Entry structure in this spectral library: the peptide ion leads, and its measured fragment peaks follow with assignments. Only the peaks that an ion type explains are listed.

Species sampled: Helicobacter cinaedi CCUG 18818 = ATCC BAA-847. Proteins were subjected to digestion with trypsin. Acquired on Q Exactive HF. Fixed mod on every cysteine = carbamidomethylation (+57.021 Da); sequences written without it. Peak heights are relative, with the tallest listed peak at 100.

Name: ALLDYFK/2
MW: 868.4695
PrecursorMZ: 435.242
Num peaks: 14
120.081 30 imm. F
129.103 20 y1-H2O
136.076 48 imm. Y
147.113 23 y1
157.134 100 a2
185.129 17 b2
201.123 11 internal LD-CO
229.118 8 internal LD
279.097 8 internal DY
294.181 34 y2
392.182 22 internal LDY
457.244 25 y3
572.273 39 y4
685.355 47 y5
Certainty: 0.99

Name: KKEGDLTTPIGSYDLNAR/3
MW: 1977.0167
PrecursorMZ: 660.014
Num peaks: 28
129.102 46 b2²⁺
136.076 7 imm. Y
175.119 9 y1
183.149 50 internal PI-CO
201.123 14 internal DL-CO
211.144 31 internal PI
229.117 4 internal DL
257.197 12 b2
268.167 4 internal PIG
312.156 5 internal DLT-H2O
330.166 5 internal DLT
360.200 4 y3
437.238 5 b8²⁺
473.284 26 y4
476.758 4 b9-H2O²⁺
553.283 11 y10²⁺
588.310 18 y5
671.368 4 b6
751.372 15 y6
754.409 5 b7-H2O
772.419 7 b7
838.405 20 y7
855.456 8 b8-H2O
873.467 19 b8
877.420 8 y8-H2O
895.426 100 y8
1008.508 20 y9
1105.563 29 y10
Certainty: 0.99

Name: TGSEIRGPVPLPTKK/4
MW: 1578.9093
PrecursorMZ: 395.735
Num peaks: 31
102.055 8 imm. E
129.102 56 y1-H2O
130.086 9 y1-NH3
131.081 11 a2
147.113 16 y1
155.081 4 internal GP
159.076 15 b2
171.113 10 internal PT-CO
183.149 19 internal PL-CO
199.108 10 internal PT
211.144 6 internal PL
212.140 5 internal TK-H2O
230.149 18 internal TK
237.158 15 y4²⁺
257.197 6 y2-H2O
275.208 21 y2
327.204 21 internal PTK
342.177 9 b7-H2O²⁺
351.182 18 b7²⁺
376.255 14 y3
390.702 23 b8-H2O²⁺
399.709 16 b8²⁺
440.237 24 b9-H2O²⁺
449.243 16 b9²⁺
455.298 18 y4-H2O
473.308 100 y4
586.389 6 y5
644.334 4 b6
683.452 15 y6
701.358 18 b7
897.478 25 b9
Certainty: 0.99

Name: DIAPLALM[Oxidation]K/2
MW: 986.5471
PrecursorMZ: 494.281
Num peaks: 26
129.103 16 y1-H2O
130.086 7 y1-NH3
141.103 6 internal AP-CO
147.113 11 y1
169.097 3 internal AP
183.149 7 internal PL-CO
201.124 100 a2
211.144 6 internal PL
229.118 41 b2
230.150 3 y2-CH4SO
282.181 10 internal IAP
294.148 9 y2
300.155 5 b3
312.709 6 y6-CH4SO²⁺
344.707 19 y6²⁺
353.219 3 internal APLA
395.266 4 internal IAPL
407.232 7 y3
414.272 7 y4-CH4SO
478.267 14 y4
527.356 3 y5-CH4SO
591.354 8 y5
624.407 21 y6-CH4SO
688.407 24 y6
695.446 16 y7-CH4SO
759.446 14 y7
Certainty: 0.99

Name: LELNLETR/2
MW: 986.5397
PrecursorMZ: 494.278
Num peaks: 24
102.055 7 imm. E
158.093 4 y1-NH3
175.119 17 y1
200.140 4 internal LN-CO
215.139 70 a2
228.133 11 internal LN
243.134 49 b2
259.141 5 y2-NH3
276.167 35 y2
339.165 4 internal ELN-H2O
341.220 2 internal LNL
357.178 4 internal ELN
387.198 2 y3-H2O
405.210 17 y3
470.260 3 b4
501.267 3 y4-NH3
518.295 20 y4
615.311 11 y5-NH3
632.337 46 y5
728.393 6 y6-NH3
745.420 100 y6
856.453 7 y7-H2O
857.440 6 y7-NH3
874.462 32 y7
Certainty: 0.99

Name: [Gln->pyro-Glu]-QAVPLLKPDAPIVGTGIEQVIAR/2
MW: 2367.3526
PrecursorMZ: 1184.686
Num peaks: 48
175.119 3 y1
183.149 25 internal PL-CO
211.144 24 internal PL
242.186 18 internal LK
246.157 2 y2
282.144 1 b3
284.124 2 internal PDA
310.212 1 internal VPL
324.228 28 internal PLL
351.202 6 a4
359.240 2 y3
379.197 51 b4
412.217 3 internal KPDA
452.323 24 internal PLLK
458.308 1 y4
464.287 33 a5
492.281 55 b5
494.260 1 internal PDAPI
525.303 1 internal PIVGTG
577.368 1 a6
586.369 5 y5
593.330 1 internal PDAPIV
605.366 10 b6
664.404 2 internal PLLKPD
715.410 2 y6
818.457 3 y16²⁺
830.508 2 b8
873.506 1 y17-H2O²⁺
874.005 2 y17-H2O²⁺ isotope
882.504 13 y17²⁺
885.516 3 y8
939.047 2 y18²⁺
945.543 7 b9
986.566 2 y9
1016.584 1 b10
1043.586 11 y10
1044.115 11 y20²⁺
1044.611 20 y20²⁺ isotope
1142.648 6 y11
1175.676 1 prec-H2O²⁺
1176.180 3 prec-NH3²⁺
1352.789 24 y13
1423.826 28 y14
1538.857 5 y15
1618.890 3 y16-NH3
1635.906 100 y16
1764.010 11 y17
1877.091 3 y18
Certainty: 0.99